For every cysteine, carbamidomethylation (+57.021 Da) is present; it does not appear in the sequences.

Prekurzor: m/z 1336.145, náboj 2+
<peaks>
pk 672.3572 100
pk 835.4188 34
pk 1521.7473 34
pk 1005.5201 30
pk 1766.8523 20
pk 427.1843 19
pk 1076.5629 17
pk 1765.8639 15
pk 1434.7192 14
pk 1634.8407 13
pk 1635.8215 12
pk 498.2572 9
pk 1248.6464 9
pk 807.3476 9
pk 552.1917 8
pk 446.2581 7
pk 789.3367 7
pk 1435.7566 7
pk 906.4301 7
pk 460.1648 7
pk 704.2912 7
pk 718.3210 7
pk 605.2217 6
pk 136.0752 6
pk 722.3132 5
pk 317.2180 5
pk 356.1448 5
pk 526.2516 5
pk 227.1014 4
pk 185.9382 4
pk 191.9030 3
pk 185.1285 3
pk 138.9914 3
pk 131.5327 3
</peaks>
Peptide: AIYDGTDAVMLSGETAAGLYPEEAVK [99%]
Modified residues: none
Intensity explained: 82%
Bond coverage: 13 of 25
Source protein: Pyruvate kinase (pyk, Q99TG5)
Protein positions: 300-325
Observed mass: 2670.275 Da
Termini: one end was not made by the enzyme
Order not shown by the fragments: A1-I2, Y3-A8, G13-E14, T15-A16, G18-L19, P21-E22, A24-K26
Fragment annotation: y6+ 672.3572, y7+ 835.4188, y15+ 1521.7473, y9+ 1005.5201, y17+ isotope 1766.8523, internal PEEA 427.1843, y10+ 1076.5629, y17+ 1765.8639, y14+ 1434.7192, y16+ 1634.8407, y12+ 1248.6464, b8+ 807.3476, y4+ 446.2581, b8-H2O+ 789.3367, b9+ 906.4301, Y immonium 136.0752, y3+ 317.2180, internal PEE 356.1448, internal PEEAV 526.2516, internal PE 227.1014, b2+ 185.1285

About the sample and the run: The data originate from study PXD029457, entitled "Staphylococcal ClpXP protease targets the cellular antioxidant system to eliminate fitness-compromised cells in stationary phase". This one is from Staphylococcus aureus. The protein sample was treated with trypsin for digestion. These spectra were measured on Orbitrap Fusion Lumos.